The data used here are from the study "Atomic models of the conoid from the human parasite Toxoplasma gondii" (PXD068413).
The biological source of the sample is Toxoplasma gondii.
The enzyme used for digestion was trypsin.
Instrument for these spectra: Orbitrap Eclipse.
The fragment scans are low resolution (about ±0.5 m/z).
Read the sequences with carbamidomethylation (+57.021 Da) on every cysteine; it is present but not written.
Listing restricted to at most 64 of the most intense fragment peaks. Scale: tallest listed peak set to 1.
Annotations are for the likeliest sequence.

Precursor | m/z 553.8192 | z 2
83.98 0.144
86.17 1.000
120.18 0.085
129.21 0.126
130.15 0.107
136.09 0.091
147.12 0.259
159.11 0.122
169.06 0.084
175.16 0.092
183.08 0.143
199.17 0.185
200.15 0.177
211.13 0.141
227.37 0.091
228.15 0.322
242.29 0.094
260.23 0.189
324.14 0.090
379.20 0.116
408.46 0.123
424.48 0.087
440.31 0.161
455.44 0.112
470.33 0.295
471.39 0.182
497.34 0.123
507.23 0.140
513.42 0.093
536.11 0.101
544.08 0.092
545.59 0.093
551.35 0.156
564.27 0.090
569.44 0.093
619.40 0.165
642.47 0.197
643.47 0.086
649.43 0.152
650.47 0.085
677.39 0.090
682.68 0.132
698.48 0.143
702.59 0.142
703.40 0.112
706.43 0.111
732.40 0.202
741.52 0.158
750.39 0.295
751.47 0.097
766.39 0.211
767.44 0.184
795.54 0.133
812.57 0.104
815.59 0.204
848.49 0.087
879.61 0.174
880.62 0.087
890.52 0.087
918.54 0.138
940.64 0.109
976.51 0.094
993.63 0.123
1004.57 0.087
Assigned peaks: 228.15 b(2), 470.33 b(4)-H2O, 147.12 y(1), 766.39 y(6), 260.23 y(2), 879.61 y(7), 619.40 y(5), 440.31 y(7)^2, 211.13 b(2)-NH3, 497.34 y(8)^2, 993.63 y(8), 976.51 y(8)-NH3, 324.14 b(3)-NH3, 880.62 y(7) 13C
Likeliest peptide: LNLM(+15.99)M(+15.99)VIIK (confidence 99%)
PTMs: oxidation on M4 and oxidation on M5 | Molecular formula: C49H91N11O13S2 | Theoretical neutral mass: 1105.6239 Da | Error: -0.1 ppm | Bond coverage: 6 of 8 | Source protein: Uncharacterized protein (TGME49_266630, A0A125YLZ6) | Taxon: Toxoplasma gondii